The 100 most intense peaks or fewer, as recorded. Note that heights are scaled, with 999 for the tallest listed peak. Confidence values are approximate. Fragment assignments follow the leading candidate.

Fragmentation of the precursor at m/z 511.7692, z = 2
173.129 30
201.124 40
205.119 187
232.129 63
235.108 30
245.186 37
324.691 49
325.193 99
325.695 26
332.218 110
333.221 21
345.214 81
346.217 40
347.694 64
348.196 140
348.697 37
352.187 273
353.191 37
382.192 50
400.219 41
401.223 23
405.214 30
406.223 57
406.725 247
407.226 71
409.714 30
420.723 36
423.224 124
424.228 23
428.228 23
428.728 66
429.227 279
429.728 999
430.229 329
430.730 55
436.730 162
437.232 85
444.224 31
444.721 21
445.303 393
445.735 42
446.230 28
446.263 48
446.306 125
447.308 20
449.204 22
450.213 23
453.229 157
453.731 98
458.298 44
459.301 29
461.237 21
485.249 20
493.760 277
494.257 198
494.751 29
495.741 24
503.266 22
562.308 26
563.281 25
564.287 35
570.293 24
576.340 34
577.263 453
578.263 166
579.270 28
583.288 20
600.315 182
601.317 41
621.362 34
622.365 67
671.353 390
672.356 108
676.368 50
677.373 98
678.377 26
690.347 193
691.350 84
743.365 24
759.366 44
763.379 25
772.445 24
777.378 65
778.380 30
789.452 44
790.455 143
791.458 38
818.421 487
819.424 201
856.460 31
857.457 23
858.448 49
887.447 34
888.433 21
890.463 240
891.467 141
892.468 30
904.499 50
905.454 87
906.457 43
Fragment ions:
* 205.119 = y2 +SV
* 352.187 = y3 +F
* 423.224 = y4 +A
* 570.293 = y5 +F
* 600.315 = b5
* 671.353 = b6 +A
* 818.421 = b7 +F
* 905.454 = b8 +S
* 405.214 = y4-H2O
* 763.379 = y7-H2O
* 583.288 = b5-NH3
* 887.447 = b8-H2O
* 888.433 = b8-NH3
* 353.191 = y3 13C
* 424.228 = y4 13C
* 601.317 = b5 13C
* 672.356 = b6 13C
* 819.424 = b7 13C
* 906.457 = b8 13C
Likeliest peptide: QLPNFAFSV
Assignment confidence: 99%
Other contenders: none
Molecular formula: C49H71N11O13
Precursor mass error: +0.6 ppm
Matched intensity: 24%
Backbone bonds with an ion: 5 of 8
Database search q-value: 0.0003
Taxon: Homo sapiens
Neutral mass: 1021.524 Da
Another precursor seems to contribute: SLAQYLINV [z=2] - b2 201.124, y2 232.129, y3 345.214, b4 400.219, y4 458.298, b5 563.281, y5 621.362, b6 676.368, b7 789.452

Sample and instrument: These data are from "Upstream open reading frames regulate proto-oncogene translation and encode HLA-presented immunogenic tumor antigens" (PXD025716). Sample species: Homo sapiens. Immunopeptidome study searching for HLA class I ligands derived from upstream open reading frames (uORFs) in malignant and benign tissues to find tumor-associated antigens. This deposit holds only benign CD34-enriched hematopoietic progenitor cells from five donors, each measured in 3 to 5 technical replicate injections. Sample conditions: material: CD34-enriched hematopoietic progenitor cells from mobilized blood; clinical group: benign (no hematological malignancy); extract: HLA class I peptides (W6/32 immunoaffinity); method: nano-LC-MS/MS, Orbitrap Fusion Lumos, CID, positive. Digestion: none; peptides measured without protease treatment. Frag. method: CID.